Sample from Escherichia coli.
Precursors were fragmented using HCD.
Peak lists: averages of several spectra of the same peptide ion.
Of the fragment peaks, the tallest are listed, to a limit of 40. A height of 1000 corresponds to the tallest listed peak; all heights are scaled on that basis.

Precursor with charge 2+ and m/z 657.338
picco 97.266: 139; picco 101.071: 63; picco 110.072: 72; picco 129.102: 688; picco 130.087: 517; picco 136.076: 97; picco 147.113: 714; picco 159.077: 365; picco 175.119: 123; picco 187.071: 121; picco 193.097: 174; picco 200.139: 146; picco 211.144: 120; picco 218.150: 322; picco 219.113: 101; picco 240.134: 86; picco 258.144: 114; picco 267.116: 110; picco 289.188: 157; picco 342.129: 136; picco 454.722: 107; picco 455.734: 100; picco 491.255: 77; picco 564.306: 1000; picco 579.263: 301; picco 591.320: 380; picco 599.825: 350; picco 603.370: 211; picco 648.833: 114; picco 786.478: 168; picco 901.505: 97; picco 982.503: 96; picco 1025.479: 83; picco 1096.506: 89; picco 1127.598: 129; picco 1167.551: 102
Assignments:
y(1) 147.113
y(2) 218.150
y(3) 289.188
y(7) 786.478
y(8) 901.505
y(10) 1127.598
y(10) 2+ 564.306
y(11) 2+ 599.825
b(2) 187.071
b(9) 1025.479
b(10) 1096.506
b(11) 1167.551
y(1)-H2O 129.102
y(1)-NH3 130.087
y(2)-H2O 200.139
y(11)-NH3 2+ 591.320
a(2) 159.077
prec-NH3 2+ 648.833
internal PED 342.129
Hits:
1. DAPEDERVLAAK [very strong]
Chemical formula: C55H92N16O21 | Monoisotopic mass: 1312.6623 Da | Explained intensity: 73% | Cleavages seen: 7 of 11 | Protein: GTP pyrophosphokinase (relA, P0AG20) | Residues: 165-176 | Residues whose order the peaks leave open: P3-E4, E6-L9